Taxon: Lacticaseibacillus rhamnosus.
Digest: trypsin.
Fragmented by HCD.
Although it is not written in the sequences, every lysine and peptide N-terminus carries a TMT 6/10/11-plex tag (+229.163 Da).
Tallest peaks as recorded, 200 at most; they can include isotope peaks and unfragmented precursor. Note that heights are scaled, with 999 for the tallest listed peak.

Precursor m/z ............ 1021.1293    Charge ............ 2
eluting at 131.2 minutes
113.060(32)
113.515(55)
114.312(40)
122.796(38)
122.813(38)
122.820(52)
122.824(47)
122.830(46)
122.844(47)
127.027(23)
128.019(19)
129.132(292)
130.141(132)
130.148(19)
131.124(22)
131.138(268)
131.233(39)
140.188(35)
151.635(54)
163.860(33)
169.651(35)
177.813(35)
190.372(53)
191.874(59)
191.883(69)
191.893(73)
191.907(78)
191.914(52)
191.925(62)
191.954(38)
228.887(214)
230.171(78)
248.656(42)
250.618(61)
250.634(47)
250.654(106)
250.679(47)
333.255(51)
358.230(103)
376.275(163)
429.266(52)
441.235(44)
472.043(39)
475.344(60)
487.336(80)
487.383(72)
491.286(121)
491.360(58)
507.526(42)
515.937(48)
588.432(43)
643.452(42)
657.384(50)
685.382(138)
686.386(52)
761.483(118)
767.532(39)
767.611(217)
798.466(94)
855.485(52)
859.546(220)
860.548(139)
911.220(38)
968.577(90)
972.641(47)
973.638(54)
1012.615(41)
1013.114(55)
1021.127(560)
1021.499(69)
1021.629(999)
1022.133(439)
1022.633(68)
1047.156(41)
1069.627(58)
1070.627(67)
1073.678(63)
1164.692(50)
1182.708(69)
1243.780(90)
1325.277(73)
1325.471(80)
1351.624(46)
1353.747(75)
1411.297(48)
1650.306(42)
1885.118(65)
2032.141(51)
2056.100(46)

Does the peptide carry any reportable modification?
Nope.

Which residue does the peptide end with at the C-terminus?
It is lysine (K).

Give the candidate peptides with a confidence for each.
QAQQLGITLPSSLVK [99%]

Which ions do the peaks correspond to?
| m/z | ion |
|---|---|
| 1021.629 | p^2 M+1 |
| 1021.127 | p^2 |
| 1022.133 | p^2 M+2 |
| 129.132 | reporter ion |
| 131.138 | reporter ion |
| 859.546 | y6 |
| 376.275 | y1 |
| 860.548 | y6 M+1 |
| 685.382 | b4 |
| 130.141 | reporter ion |
| 358.230 | b1 |
| 798.466 | b5 |
| 968.577 | b7 |
| 1243.780 | y10 |
| 230.171 | intact tag |
| 1182.708 | b9 |
| 1022.633 | p^2 M+3 |
| 1070.627 | b8 M+1 |
| 1073.678 | y8 |
| 475.344 | y2 |
| 1069.627 | b8 |
| 1013.114 | p-NH3^2 M+1 |
| 973.638 | y7 M+1 |
| 855.485 | b6 |
| 429.266 | b2 |
| 686.386 | b4 M+1 |
| 657.384 | a4 |
| 1164.692 | b9-H2O |
| 972.641 | y7 |
| 588.432 | y3 |
| 1012.615 | p-NH3^2 |
| 130.148 | reporter ion |

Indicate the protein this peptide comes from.
Peptide ABC transporter substrate-binding protein (CYJ91_00190, A0AAP8LWI7), residues 307 to 321; number of other genes with the same peptide: 2.

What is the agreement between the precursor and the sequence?
Compared with the calculated m/z (1021.1247), the error amounts to +4.5 ppm.

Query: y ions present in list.
y1, y2, y3, y6, y7, y8 and y10.